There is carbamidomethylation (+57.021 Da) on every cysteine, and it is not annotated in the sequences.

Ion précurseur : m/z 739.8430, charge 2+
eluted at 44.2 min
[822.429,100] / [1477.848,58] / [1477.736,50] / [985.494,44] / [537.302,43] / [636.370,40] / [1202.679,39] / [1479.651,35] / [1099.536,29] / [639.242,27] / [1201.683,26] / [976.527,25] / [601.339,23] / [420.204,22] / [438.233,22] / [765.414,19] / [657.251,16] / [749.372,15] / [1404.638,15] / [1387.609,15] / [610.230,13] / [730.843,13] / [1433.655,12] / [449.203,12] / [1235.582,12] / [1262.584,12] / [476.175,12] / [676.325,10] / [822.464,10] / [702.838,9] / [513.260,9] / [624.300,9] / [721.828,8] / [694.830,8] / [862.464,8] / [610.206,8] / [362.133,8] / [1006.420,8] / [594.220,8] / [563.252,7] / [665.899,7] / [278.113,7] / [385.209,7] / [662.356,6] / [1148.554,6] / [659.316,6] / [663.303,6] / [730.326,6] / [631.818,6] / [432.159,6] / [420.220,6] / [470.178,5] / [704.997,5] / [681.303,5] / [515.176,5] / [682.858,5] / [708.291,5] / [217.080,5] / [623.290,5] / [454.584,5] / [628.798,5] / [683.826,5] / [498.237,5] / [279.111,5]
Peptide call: ESYNYGEVVQYK (prob. 0.99)
Mods: none
Matched intensity: 43%
Neutral mass: 1477.671 Da
Assignments:
438.233: y3
537.302: y4
636.370: y5
765.414: y6
822.429: y7
985.494: y8
1099.536: y9
1262.584: y10
217.080: b2
657.251: b5
420.220: y3-H2O
623.290: y10-NH3(2+)
362.133: b3-H2O
476.175: b4-H2O
639.242: b5-H2O
730.843: parent-H2O(2+)
278.113: internal YN
385.209: internal GEVV
449.203: internal YGEV

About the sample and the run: The enzyme used for digestion was trypsin. MS/MS acquired on timsTOF Pro.